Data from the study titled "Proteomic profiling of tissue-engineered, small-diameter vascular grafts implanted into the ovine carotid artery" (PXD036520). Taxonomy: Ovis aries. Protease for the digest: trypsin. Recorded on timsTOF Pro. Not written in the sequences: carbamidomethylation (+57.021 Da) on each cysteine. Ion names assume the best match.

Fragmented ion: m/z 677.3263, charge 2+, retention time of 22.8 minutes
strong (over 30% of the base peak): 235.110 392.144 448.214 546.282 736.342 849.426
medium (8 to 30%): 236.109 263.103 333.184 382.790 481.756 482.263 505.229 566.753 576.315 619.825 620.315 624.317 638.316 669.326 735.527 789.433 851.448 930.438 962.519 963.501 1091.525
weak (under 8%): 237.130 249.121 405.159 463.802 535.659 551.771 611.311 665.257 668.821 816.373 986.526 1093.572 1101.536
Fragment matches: 333.184 (y3) | 448.214 (y4) | 576.315 (y5) | 736.342 (y6) | 849.426 (y7) | 962.519 (y8) | 481.756 (y8^2) | 546.282 (y9^2) | 619.825 (y10^2) | 263.103 (b2) | 392.144 (b3) | 505.229 (b4) | 611.311 (y10-17^2) | 235.110 (a2) | 668.821 (prec-17^2) | 669.326 (prec-17^2 isotope)
Matches:
* DFELLCKDGTR: 99%
Modified residues: only the fixed ones
Formula: C57H92N16O20S
Precursor error: -1.0 ppm
Intensity explained: 68%
Bond coverage: 8 of 10
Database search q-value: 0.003
Specificity: one end was not made by the enzyme